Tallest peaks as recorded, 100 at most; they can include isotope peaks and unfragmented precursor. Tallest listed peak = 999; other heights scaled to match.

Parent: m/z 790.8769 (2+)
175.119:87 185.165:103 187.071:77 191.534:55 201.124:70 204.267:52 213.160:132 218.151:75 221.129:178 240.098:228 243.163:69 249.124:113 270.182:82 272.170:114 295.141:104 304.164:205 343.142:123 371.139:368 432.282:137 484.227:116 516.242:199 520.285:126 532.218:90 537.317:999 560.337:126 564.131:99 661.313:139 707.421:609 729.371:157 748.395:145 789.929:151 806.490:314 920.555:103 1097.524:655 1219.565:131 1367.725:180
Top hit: [-17.0265]-QQMIDC[+57.0215]YVQTLAK (99%)
PTMs: cyclisation to pyroglutamate on the N-terminus and carbamidomethylation on C6
Calculated monoisotopic mass: 1579.7375 Da
Error: +1.1 ppm
Bonds covered: 6 of 12
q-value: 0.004
Residues whose order the peaks leave open: Q1-Q2, D5-V8, T10-L11, A12-K13
Assigned peaks:
201.12 → y2-NH3
218.15 → y2
240.10 → b2
343.14 → a3
371.14 → b3
432.28 → y4
484.23 → b4
560.34 → y5
1097.52 → y9
Apparently also in the isolation window: VLGEFDLVGIPPAPR [z=2] - y1 175.12, b2 213.16, b3 270.18, y2 272.17, y5 537.32, y7 707.42, y8 806.49, y13 1367.73

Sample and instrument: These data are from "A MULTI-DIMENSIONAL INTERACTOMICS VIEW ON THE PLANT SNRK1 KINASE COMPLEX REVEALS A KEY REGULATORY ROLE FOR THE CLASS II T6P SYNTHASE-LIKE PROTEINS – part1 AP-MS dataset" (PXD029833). This sample is of Arabidopsis thaliana origin. Protease for the digest: trypsin.